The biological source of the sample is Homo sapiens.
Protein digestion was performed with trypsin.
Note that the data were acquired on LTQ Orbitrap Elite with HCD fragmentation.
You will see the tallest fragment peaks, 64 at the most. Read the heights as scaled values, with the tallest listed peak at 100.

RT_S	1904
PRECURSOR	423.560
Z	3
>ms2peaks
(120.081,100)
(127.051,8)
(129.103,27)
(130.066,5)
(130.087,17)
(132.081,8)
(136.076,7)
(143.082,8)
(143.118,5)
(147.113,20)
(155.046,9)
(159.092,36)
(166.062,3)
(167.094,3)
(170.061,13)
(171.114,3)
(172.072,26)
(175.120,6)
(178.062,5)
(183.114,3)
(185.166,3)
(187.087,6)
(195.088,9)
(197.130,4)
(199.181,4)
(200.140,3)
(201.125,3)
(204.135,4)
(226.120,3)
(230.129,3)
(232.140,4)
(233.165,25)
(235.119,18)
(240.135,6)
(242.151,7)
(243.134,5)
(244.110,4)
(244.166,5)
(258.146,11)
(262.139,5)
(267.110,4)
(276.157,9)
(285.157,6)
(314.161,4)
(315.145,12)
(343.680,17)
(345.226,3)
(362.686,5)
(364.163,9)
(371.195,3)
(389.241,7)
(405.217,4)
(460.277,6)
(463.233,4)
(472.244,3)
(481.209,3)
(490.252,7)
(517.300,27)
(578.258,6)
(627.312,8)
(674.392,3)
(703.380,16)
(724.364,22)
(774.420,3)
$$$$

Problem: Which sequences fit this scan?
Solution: FIGNLPHEVDK (99%)

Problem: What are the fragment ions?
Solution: y1 (147.113), y2 (262.139), y4 (490.252), y5 (627.312), y5^2 (314.161), y6 (724.364), y6^2 (362.686), y1-H2O (129.103), y1-NH3 (130.087), y4-H2O (472.244), a2 (233.165), int. IGN (285.157), int. PHE (364.163), int. PHEV (463.233), int. HEVD (481.209), int. PHEVD (578.258), imm F (120.081)

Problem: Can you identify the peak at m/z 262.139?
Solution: m/z 262.139 corresponds to y2, i.e. the last 2 residues (DK), charge 1+.

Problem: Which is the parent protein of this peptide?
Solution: Ras GTPase-activating protein-binding protein 1 (G3BP1, Q13283), residues 343 to 353.